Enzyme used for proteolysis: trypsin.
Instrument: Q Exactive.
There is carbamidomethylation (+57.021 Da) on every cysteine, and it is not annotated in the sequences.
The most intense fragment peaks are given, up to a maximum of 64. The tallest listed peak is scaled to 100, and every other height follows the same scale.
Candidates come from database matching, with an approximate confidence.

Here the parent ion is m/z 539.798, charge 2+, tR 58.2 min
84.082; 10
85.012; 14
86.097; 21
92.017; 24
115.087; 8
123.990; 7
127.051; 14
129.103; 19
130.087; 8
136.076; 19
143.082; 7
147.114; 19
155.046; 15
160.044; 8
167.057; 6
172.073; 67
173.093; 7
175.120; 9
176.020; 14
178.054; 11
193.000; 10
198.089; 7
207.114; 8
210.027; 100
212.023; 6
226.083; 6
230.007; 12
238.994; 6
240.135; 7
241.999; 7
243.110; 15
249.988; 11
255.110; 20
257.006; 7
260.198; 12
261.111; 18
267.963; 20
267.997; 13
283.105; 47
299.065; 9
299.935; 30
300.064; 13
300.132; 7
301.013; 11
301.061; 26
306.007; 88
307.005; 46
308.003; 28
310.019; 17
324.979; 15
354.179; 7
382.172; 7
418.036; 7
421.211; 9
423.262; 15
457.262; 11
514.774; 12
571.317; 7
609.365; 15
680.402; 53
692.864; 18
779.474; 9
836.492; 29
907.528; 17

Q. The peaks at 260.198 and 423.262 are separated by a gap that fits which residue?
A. They sit 163.064 apart, and that matches tyrosine (Y) (residue mass 163.063).

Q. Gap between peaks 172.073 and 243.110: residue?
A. It works out to 71.037, which fits alanine (A) (residue mass 71.037).

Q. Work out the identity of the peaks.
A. y1 147.11 | y2 260.20 | y3 423.26 | y5 609.37 | y6 680.40 | y7 779.47 | y8 836.49 | y9 907.53 | b2 172.07 | b3 243.11 | b4 300.13 | y1-18 129.10 | y1-17 130.09 | b2-17 155.05 | b3-17 226.08 | b4-17 283.11 | b5-17 382.17 | internal ASVY 421.21 | immonium K-17 84.08 | immonium L/I 86.10 | immonium Y 136.08

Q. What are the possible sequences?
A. GNAGVASVYLK
ID confidence: 0.99
Also possible: none found

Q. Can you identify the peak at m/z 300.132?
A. m/z 300.132 is due to b4, that is, the first 4 residues (GNAG), charge 1+.